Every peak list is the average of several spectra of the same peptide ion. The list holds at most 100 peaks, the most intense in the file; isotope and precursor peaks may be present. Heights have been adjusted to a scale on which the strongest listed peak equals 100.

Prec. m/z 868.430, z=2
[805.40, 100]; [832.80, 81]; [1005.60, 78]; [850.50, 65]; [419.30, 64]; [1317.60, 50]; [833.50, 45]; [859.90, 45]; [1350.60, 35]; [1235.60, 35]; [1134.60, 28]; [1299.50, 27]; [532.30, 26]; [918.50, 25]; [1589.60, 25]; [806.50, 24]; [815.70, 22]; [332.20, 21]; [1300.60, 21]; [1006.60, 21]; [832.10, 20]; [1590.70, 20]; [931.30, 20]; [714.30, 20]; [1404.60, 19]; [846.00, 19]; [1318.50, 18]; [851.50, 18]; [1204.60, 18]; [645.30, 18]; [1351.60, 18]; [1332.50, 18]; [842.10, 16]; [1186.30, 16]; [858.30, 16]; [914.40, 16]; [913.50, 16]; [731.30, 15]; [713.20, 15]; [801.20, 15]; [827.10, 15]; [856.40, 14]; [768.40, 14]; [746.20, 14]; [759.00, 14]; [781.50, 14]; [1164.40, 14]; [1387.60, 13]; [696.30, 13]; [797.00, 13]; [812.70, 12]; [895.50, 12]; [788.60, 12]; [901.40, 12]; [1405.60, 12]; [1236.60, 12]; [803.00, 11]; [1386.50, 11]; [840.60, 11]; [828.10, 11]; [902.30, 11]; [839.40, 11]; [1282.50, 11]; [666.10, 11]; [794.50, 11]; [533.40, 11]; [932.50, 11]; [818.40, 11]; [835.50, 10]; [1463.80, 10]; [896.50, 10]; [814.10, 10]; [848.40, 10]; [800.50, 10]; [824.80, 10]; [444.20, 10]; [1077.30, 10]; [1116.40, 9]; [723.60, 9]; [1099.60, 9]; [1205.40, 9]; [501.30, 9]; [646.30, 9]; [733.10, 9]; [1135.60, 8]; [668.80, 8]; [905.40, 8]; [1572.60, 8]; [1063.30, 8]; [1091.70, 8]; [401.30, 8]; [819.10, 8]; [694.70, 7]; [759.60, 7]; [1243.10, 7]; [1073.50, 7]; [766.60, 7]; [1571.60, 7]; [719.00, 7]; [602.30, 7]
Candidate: SNALDTESLC(cam)IISGQK 99%
Mods: carbamidomethylation on C10
Calculated monoisotopic mass: 1734.8458 Da
Intensity explained: 45%
Source protein: Exosome complex component rrp45 (rrp45, O74918)
Organism: Schizosaccharomyces pombe
Order taken from the database: S1-A3, G14-K16
Identified fragments:
ion	m/z
y3	332.20
y4-H2O	401.30
y4	419.30
b5	501.30
y5	532.30
y5 iso1	533.40
b6	602.30
y6	645.30
y6 iso1	646.30
b7-H2O	713.20
b7-NH3	714.30
b7	731.30
y7	805.40
y7 iso1	806.50
b8	818.40
b9-H2O	913.50
b9-NH3	914.40
y8	918.50
y9	1005.60
y9 iso1	1006.60
b10-H2O	1073.50
y10	1134.60
y10 iso1	1135.60
b11	1204.60
b11 iso1	1205.40
y11	1235.60
y11 iso1	1236.60
b12	1317.60
b12 iso1	1318.50
y12	1350.60
y12 iso1	1351.60
b13-NH3	1387.60
b13	1404.60
b13 iso1	1405.60
y13	1463.80
b15-H2O	1571.60

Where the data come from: The sample analysed here came from Schizosaccharomyces pombe. Precursor fragmentation: CID. Fragment tolerance: 0.5 m/z.